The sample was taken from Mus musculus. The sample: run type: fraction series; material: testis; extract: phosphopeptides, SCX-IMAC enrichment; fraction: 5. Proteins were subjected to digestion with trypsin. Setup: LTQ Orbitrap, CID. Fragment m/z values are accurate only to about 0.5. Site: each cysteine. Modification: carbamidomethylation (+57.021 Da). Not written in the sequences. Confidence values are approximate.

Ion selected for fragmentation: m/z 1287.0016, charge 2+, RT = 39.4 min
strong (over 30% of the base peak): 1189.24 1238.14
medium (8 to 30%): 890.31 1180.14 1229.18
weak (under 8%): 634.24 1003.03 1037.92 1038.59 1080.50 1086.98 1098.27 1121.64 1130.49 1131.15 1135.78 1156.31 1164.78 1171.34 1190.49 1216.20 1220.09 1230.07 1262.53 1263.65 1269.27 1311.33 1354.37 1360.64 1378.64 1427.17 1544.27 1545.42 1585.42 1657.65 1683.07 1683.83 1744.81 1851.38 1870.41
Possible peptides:
* TNSPAYS[+79.9663]DIS[+79.9663]DAGEDGEGKVDSAK, favoured, 80%
* other, outside chance, 20%
What each peak is: 890.31 [y9]; 1262.53 [y13]; 1135.78 [y21++]; 1311.33 [b11]; 1003.03 [y19-H3PO4++]; 1038.59 [y20-H3PO4++]; 1086.98 [y21-H3PO4++]; 1130.49 [y22-H3PO4++]; 1098.27 [b10-H3PO4]; 1585.42 [b15-H3PO4]; 1164.78 [b23-H3PO4++]; 1238.14 [prec-H3PO4++]; 1263.65 [y13 13C]